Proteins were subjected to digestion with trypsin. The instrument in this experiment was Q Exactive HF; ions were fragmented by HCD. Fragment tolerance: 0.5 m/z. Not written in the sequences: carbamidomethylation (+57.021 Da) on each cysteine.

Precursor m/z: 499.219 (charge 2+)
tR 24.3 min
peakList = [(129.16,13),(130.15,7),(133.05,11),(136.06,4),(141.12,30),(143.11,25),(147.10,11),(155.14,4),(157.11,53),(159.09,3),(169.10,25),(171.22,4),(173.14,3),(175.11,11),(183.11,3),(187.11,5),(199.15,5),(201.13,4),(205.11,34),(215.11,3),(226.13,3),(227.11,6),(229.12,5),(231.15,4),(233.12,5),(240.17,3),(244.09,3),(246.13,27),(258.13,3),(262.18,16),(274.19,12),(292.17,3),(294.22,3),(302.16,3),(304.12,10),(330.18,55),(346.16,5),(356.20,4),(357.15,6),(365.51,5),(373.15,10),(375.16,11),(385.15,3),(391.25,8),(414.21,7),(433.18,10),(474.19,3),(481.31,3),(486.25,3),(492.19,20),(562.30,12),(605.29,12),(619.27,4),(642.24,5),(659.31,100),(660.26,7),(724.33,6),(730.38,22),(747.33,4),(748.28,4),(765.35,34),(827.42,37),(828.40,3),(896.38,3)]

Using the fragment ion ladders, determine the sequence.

A precursor at m/z 499.219 with charge 2+ means a neutral mass of 996.423 Da.

y ladder, read from the C-terminal end, beginning with water plus a proton (19.018):
y1 147.10: +128.08 = K/Q
y2 262.18: +115.08 = D
y3 391.25: +129.07 = E
y4 492.19: +100.94 = T
y5 605.29: +113.10 = L/I
y6 765.35: +160.06 = C(+57.02)
y7 896.38: +131.03 = M
Going from the last y ion to the whole peptide (MH+): 101.05 = T

Matched peptide: TMCLTEDK. Calculated mass: 996.426 Da. The mass differences alone cannot distinguish L from I or K from Q.

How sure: 99%
Interpreted peaks: {"y1-H2O": 129.16, "y1": 147.10, "a2": 205.11, "b2-H2O": 215.11, "b2": 233.12, "y2-H2O": 244.09, "y2": 262.18, "y3-H2O": 373.15, "b3-H2O": 375.16, "y3": 391.25, "y4-H2O": 474.19, "y4": 492.19, "y5": 605.29, "y6-H2O": 747.33, "y6-NH3": 748.28, "y6": 765.35, "y7": 896.38}